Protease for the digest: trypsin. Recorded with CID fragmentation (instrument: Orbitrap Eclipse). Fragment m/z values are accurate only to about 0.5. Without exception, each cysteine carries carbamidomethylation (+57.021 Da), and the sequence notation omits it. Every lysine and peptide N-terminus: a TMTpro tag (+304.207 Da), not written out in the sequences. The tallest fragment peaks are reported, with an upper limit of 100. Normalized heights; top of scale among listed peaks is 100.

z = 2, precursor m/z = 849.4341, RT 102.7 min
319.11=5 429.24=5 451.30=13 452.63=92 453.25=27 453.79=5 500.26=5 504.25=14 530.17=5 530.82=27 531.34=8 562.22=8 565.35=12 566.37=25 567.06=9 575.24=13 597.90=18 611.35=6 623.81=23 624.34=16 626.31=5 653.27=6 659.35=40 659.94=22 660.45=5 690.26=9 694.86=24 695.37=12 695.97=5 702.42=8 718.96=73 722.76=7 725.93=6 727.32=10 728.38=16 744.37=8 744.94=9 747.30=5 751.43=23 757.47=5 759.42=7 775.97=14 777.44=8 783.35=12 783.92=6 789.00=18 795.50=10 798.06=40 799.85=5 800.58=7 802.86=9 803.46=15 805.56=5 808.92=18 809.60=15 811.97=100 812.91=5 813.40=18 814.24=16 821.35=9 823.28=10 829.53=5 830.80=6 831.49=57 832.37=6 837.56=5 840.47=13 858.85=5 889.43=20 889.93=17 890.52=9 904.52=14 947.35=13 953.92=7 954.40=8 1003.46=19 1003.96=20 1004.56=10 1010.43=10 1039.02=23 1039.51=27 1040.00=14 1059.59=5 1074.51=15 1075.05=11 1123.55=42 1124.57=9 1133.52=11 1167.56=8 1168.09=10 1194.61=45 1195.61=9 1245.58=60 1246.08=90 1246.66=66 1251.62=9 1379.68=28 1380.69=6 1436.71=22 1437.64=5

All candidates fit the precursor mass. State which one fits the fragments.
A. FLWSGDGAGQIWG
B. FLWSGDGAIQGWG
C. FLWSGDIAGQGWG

Choice C, FLWSGDIAGQGWG. The number of matched b and y ions is 10 for A, 12 for B and 16 for C.

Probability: 0.99
Peak annotations: [(1246.66, "y12"), (1194.61, "b8"), (1123.55, "b7"), (1379.68, "b10"), (751.43, "b3"), (1436.71, "b11"), (803.46, "y8"), (504.25, "y5"), (575.24, "y6"), (840.47, "p-H2O^2"), (947.35, "y10"), (565.35, "b2"), (1133.52, "y11"), (1010.43, "b6"), (1124.57, "b7 M+1"), (1251.62, "b9"), (1195.61, "b8 M+1"), (1380.69, "b10 M+1"), (319.11, "y3"), (1437.64, "b11 M+1"), (429.24, "y4-H2O")]